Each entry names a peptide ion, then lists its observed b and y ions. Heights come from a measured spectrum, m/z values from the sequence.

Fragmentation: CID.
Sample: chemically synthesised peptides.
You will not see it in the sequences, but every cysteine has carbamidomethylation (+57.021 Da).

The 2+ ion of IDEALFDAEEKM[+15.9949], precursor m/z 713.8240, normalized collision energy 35
BEGIN PEAKS
229.118 [4] b2
294.148 [10] y2
358.161 [6] b3
423.191 [12] y3
429.198 [25] b4
443.187 [2] y7++
499.729 [2] y8++
535.247 [2] y9++
542.282 [24] b5
552.233 [13] y4
599.768 [12] y10++
623.271 [24] y5
631.301 [5] b11++
657.282 [9] y11++
689.350 [31] b6
738.297 [54] y6
804.377 [18] b7
875.415 [14] b8
885.366 [100] y7
998.450 [35] y8
1004.457 [13] b9
1069.487 [13] y9
1133.500 [20] b10
1198.530 [8] y10
1261.595 [32] b11
1313.557 [2] y11
END PEAKS

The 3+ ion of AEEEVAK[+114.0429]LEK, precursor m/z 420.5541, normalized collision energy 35
BEGIN PEAKS
147.113 [11] y1
201.087 [55] b2
276.155 [20] y2
316.192 [11] y4++
330.130 [4] b3
351.711 [37] y5++
389.239 [43] y3
401.245 [57] y6++
436.211 [5] b7++
459.172 [13] b4
465.766 [7] y7++
492.753 [22] b8++
530.288 [100] y8++
557.275 [6] b9++
558.241 [22] b5
594.809 [25] y9++
629.278 [12] b6
631.377 [29] y4
702.414 [16] y5
801.483 [5] y6
871.416 [2] b7
END PEAKS

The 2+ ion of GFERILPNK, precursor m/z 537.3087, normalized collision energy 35
BEGIN PEAKS
261.156 [3] y2
358.208 [42] y3
370.742 [6] y6++
407.235 [2] b7++
471.293 [5] y4
490.241 [4] b4
584.377 [2] y5
603.325 [8] b5
716.409 [100] b6
740.478 [2] y6
813.462 [2] b7
869.520 [2] y7
927.505 [16] b8
END PEAKS

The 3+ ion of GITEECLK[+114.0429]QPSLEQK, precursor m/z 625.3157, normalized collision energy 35
BEGIN PEAKS
272.160 [4] b3
275.171 [3] y2
351.195 [26] y6++
401.203 [3] b4
404.214 [3] y3
415.224 [11] y7++
517.298 [3] y4
523.253 [33] b8++
530.246 [4] b5
536.293 [19] y8++
587.282 [39] b9++
592.835 [13] y9++
604.330 [8] y5
672.851 [9] y10++
690.276 [3] b6
701.383 [100] y6
737.372 [11] y11++
800.388 [2] b13++
801.893 [25] y12++
803.360 [17] b7
829.441 [22] y7
852.417 [67] y13++
864.417 [3] b14++
1045.498 [10] b8
1173.557 [6] b9
END PEAKS

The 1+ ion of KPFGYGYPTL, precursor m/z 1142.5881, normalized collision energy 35
BEGIN PEAKS
330.202 [4] y3
430.245 [1] b4
493.266 [1] y4
593.308 [11] b5
650.330 [8] b6
713.350 [1] y6
770.372 [9] y7
813.393 [100] b7
910.446 [4] b8
917.440 [5] y8
1011.493 [11] b9
1014.493 [10] y9
END PEAKS

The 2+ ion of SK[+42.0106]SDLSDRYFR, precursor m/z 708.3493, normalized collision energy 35
BEGIN PEAKS
258.145 [11] b2
322.187 [4] y2
345.177 [6] b3
422.209 [1] y6++
460.204 [6] b4
478.751 [100] y7++
485.251 [21] y3
536.265 [5] y8++
547.759 [2] b9++
573.288 [6] b5
579.781 [9] y9++
621.293 [2] b10++
641.352 [56] y4
660.320 [2] b6
664.833 [3] y10++
756.379 [2] y5
775.347 [10] b7
843.411 [2] y6
931.448 [7] b8
956.495 [7] y7
1071.522 [2] y8
1094.511 [6] b9
1241.580 [20] b10
END PEAKS

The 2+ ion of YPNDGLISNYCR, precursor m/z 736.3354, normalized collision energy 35
BEGIN PEAKS
261.123 [4] b2
335.150 [4] y2
375.166 [2] b3
463.232 [2] y7++
490.193 [22] b4
498.213 [9] y3
547.215 [2] b5
606.277 [3] y10++
612.256 [17] y4
654.804 [60] y11++
660.299 [15] b6
699.288 [100] y5
773.383 [11] b7
812.372 [75] y6
860.415 [2] b8
925.456 [23] y7
974.458 [2] b9
982.477 [44] y8
1097.504 [16] y9
1137.521 [2] b10
1211.547 [25] y10
1308.600 [2] y11
END PEAKS

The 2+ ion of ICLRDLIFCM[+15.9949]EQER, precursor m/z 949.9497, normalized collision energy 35
BEGIN PEAKS
274.122 [3] b2
304.162 [2] y2
387.206 [4] b3
432.220 [30] y3
442.755 [2] b7++
508.202 [1] y7++
543.307 [17] b4
561.263 [27] y4
564.744 [1] y8++
596.304 [1] b9++
621.286 [2] y9++
658.334 [100] b5
669.822 [2] b10++
678.800 [1] y10++
708.298 [6] y5
734.343 [2] b11++
756.850 [3] y11++
771.418 [15] b6
798.373 [2] b12++
813.392 [18] y12++
862.894 [8] b13++
868.329 [17] y6
884.502 [54] b7
893.408 [8] y13++
1015.397 [38] y7
1031.571 [35] b8
1128.481 [18] y8
1191.601 [12] b9
1241.565 [61] y9
1338.637 [12] b10
1356.592 [19] y10
1467.679 [24] b11
1595.738 [4] b12
1724.781 [20] b13
END PEAKS